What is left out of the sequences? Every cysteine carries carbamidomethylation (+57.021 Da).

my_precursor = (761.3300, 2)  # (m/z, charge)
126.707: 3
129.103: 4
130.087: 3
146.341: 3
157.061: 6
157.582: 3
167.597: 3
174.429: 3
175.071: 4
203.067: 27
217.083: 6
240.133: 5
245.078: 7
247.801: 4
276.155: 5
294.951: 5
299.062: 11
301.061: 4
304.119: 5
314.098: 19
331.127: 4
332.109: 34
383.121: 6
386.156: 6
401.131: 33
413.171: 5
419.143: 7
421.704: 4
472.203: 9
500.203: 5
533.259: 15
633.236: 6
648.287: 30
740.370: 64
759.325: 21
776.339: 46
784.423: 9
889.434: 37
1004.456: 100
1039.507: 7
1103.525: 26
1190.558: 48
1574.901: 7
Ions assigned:
276.155 y2
533.259 y4
648.287 y5
776.339 y6
889.434 y7
1004.456 y8
1103.525 y9
1190.558 y10
203.067 b2
332.109 b3
419.143 b4
633.236 b6
129.103 y1-H2O
130.087 y1-NH3
759.325 y6-NH3
314.098 b3-H2O
401.131 b4-H2O
500.203 b5-H2O
175.071 a2
304.119 a3
217.083 int ES
245.078 int N[+0.9840]E
472.203 int DIQD
Match: SN[+0.9840]ESVDIQDQEEK
Certainty: 99%
Lower-ranked matches: none in contention
Mods: deamidation on N2 | Formula: C60H96N16O30 | Calculated mass: 1520.6478 Da | Precursor error: -1.6 ppm | Share of listed intensity explained: 75% | Bonds covered: 9 of 12 | Measured neutral mass: 1520.645 Da

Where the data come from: Derived from Homo sapiens. Digested with trypsin. The fragmentation method was HCD.